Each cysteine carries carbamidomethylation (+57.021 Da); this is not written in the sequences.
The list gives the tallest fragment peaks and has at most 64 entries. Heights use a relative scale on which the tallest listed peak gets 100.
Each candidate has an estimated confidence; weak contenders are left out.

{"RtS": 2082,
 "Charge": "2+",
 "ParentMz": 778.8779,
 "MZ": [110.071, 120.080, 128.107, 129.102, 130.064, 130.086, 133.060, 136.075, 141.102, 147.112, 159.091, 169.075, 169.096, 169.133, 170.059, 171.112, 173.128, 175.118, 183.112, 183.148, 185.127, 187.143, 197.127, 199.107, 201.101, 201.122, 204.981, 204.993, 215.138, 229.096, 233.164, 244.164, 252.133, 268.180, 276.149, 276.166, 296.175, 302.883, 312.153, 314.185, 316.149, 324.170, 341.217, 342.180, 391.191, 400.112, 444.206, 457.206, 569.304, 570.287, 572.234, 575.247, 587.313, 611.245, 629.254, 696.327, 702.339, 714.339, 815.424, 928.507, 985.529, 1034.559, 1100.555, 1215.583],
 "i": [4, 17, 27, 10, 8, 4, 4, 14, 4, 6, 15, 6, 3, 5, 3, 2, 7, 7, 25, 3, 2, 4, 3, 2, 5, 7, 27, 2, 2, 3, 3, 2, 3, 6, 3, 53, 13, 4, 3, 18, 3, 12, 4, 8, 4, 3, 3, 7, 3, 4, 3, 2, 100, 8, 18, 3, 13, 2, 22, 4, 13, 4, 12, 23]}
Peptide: [Acetyl]-LWDDGIIDPVDTR (prob. 85%)
Modified residues: acetylation on the N-terminus | Chemical formula: C69H105N17O24 | Explained intensity: 63% | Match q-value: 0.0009 | Residues whose order the peaks leave open: L1-W2, P9-V10
Annotation: 587.313 y5, 276.166 y2, 128.107 a1, 1215.583 y11, 815.424 y7, 314.185 a2, 629.254 b5, 159.091 immonium W, 985.529 y9, 702.339 y6, 324.170 b2-18, 1100.555 y10, 342.180 b2, 611.245 b5-18, 457.206 b3, 175.118 y1, 169.133 internal PV-28, 391.191 y3, 928.507 y8, 570.287 y5-17, 572.234 b4, 197.127 internal PV, 569.304 y5-18, 312.153 internal DPV, 316.149 internal VDT, 171.112 internal GI

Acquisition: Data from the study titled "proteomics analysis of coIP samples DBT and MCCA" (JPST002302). In terms of species, the sample is from Mus musculus. The sample: genotype: wild type; treatment: anti-MCCA antibody pull-down. The digest was prepared with trypsin. Measured on Q Exactive (HCD).